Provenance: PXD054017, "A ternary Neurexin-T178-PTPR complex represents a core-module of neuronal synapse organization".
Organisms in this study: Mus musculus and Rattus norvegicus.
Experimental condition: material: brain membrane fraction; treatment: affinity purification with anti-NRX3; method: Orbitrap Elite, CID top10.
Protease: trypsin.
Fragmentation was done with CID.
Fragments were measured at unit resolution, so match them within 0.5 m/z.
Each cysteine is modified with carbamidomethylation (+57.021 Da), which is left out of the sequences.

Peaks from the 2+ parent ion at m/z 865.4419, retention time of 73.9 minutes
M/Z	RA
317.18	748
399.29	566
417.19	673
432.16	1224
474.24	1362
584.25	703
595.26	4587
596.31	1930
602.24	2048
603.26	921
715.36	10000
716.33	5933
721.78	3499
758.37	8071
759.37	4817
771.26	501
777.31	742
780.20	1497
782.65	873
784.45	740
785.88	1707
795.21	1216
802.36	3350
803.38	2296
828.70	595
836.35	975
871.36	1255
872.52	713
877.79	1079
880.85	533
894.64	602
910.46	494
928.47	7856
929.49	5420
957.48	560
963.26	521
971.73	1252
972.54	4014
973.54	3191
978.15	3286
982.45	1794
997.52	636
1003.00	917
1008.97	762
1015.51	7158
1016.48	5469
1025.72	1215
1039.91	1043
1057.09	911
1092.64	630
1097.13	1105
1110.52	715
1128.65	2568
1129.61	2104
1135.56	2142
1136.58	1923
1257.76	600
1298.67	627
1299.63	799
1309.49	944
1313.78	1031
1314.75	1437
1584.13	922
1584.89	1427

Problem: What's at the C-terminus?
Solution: K, that is, lysine.

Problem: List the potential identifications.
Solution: (fo)-LFQGQLSGLYYDGLK - 0.90

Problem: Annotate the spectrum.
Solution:
y3 317.18
b3-H2O 399.29
b3 417.19
y4 432.16
b4 474.24
b5-H2O 584.25
y5 595.26
y5 iso1 596.31
b5 602.24
b5 iso1 603.26
b6 715.36
b6 iso1 716.33
y13 2+ 721.78
y6 758.37
y6 iso1 759.37
b7-H2O 784.45
y14-H2O 2+ 785.88
y14 2+ 795.21
b7 802.36
y7 871.36
y7 iso1 872.52
y8-H2O 910.46
y8 928.47
y8 iso1 929.49
b9 972.54
b9 iso1 973.54
y9-H2O 997.52
y9 1015.51
y9 iso1 1016.48
y10-H2O 1110.52
y10 1128.65
y10 iso1 1129.61
b10 1135.56
b10 iso1 1136.58
b11 1298.67
y12 1313.78